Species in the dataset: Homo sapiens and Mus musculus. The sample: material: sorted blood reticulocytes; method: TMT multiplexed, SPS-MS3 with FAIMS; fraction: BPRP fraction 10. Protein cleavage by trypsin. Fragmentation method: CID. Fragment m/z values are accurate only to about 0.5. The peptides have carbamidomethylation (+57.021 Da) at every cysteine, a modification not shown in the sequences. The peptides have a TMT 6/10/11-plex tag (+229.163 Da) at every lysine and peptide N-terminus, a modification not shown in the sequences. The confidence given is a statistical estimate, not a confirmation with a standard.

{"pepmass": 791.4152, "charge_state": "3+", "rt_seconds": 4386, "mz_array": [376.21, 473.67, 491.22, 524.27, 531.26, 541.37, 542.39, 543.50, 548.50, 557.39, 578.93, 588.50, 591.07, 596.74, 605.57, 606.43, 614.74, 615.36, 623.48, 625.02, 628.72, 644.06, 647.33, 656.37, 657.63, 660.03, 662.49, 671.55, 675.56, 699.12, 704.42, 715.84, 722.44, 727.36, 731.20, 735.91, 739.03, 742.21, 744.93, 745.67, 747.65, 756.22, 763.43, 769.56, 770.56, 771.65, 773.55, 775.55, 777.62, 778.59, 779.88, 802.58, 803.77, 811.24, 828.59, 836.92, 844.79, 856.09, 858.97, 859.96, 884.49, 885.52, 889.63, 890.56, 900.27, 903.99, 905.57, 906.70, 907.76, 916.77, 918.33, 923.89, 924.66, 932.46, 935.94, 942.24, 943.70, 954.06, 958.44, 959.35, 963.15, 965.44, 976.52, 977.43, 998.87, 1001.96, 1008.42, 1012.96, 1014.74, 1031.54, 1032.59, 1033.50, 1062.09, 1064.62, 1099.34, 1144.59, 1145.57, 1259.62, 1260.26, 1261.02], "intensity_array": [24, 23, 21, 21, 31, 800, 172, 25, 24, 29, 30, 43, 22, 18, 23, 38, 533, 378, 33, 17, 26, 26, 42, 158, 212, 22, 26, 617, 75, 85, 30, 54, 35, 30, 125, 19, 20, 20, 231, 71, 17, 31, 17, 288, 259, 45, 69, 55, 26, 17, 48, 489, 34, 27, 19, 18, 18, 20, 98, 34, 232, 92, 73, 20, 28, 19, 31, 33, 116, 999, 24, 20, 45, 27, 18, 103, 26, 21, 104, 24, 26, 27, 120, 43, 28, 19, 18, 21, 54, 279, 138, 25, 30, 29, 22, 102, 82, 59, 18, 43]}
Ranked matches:
  QETSLTSHDLFDIDPVVAR - 0.99
Modified residues: only the fixed ones
Chemical formula: C101[13C]4H167N26[15N]O35
Theoretical neutral mass: 2371.2222 Da
Precursor error: +0.6 ppm
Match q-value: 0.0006
Ions assigned: 541.37 is y5, 656.37 is y6, 769.56 is y7, 884.49 is y8, 1031.54 is y9, 1144.59 is y10, 1259.62 is y11, 699.12 is y12 2+, 889.63 is b6, 976.52 is b7, 614.74 is b9 2+, 671.55 is b10 2+, 744.93 is b11 2+, 802.58 is b12 2+, 858.97 is b13 2+, 916.77 is b14 2+, 958.44 is b7-H2O, 542.39 is y5 isotope, 885.52 is y8 isotope, 890.56 is b6 isotope, 959.35 is b7-H2O isotope, 977.43 is b7 isotope, 1032.59 is y9 isotope, 1145.57 is y10 isotope